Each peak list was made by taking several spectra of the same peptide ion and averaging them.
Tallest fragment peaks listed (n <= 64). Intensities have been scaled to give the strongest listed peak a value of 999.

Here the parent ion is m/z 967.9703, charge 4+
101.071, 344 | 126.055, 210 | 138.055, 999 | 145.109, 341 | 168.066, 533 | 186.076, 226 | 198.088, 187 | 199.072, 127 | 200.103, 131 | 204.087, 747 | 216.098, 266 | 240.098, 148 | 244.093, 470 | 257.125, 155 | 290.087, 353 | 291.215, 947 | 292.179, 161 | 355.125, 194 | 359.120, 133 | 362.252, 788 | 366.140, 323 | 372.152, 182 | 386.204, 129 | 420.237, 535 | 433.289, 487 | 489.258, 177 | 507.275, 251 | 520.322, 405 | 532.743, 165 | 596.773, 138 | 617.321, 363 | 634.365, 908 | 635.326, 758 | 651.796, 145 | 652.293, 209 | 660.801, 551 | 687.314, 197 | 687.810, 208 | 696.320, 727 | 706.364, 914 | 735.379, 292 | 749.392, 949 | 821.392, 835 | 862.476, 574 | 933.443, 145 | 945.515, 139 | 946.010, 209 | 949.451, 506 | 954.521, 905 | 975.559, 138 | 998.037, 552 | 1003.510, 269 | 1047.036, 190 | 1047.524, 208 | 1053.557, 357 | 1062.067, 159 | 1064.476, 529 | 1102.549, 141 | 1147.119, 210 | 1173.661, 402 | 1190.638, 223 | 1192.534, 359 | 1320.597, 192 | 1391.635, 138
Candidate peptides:
* [+144.1021]-FQSQADQDQQASGLQSPPSRDLS[+79.9663]PTLLDNSAAK[+144.1021] - 80%
* [+144.1021]-FQSQADQDQQASGLQSPPS[+79.9663]RDLSPTLLDNSAAK[+144.1021] - 15%
Source protein: CTTNBP2 N-terminal-like protein (Cttnbp2nl, Q99LJ0); Protein's organism: Mus musculus
Identified fragments, assuming the first: {"imm Q": 101.071, "tag ion": 145.109, "int(QS-H2O)": 198.088, "int(QA)": 200.103, "int(QS)": 216.098, "int(DQ)": 244.093, "int(QQ)": 257.125, "y1": 291.215, "b1": 292.179, "int(DQD)": 359.120, "y2": 362.252, "int(QDQ)": 372.152, "int(SGLQ)": 386.204, "b2": 420.237, "y3": 433.289, "b3-H2O": 489.258, "y4": 520.322, "b4-H2O": 617.321, "y5": 634.365, "b4": 635.326, "b5": 706.364, "y6": 749.392, "b6": 821.392, "y7": 862.476, "b7": 949.451, "y17-H3PO4++": 954.521, "y8": 975.559, "y18-H3PO4++": 998.037, "y17++": 1003.510, "y19-H3PO4++": 1062.067, "b8": 1064.476, "y19-NH3++": 1102.549, "y21-H3PO4++": 1147.119, "y10": 1173.661, "y22-H3PO4++": 1190.638, "b9": 1192.534, "b10": 1320.597, "b11": 1391.635}

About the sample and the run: This sample is of Mus musculus origin. Fragmentation type: HCD.